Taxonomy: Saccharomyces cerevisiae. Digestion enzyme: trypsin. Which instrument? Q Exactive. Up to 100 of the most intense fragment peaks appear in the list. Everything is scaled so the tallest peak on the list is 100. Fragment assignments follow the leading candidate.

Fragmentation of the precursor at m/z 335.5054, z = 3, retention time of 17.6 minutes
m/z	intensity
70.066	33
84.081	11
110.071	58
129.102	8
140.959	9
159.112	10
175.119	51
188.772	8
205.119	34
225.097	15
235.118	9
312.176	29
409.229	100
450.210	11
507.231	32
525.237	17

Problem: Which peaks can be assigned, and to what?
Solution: {"175.119": "y1", "312.176": "y2", "409.229": "y3", "205.119": "y3++", "225.097": "b2", "525.237": "b6", "450.210": "b5-H2O", "507.231": "b6-H2O", "235.118": "int PH", "70.066": "P immonium", "110.071": "H immonium"}

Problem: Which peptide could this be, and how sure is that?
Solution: {"HSVGSGAPHR": "99%"}

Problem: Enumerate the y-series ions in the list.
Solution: y1, y2 and y3.

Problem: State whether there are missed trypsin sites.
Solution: Missed sites: 0.

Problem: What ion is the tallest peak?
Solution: m/z 409.229, ion y3, the last 3 residues (PHR), charge 1+.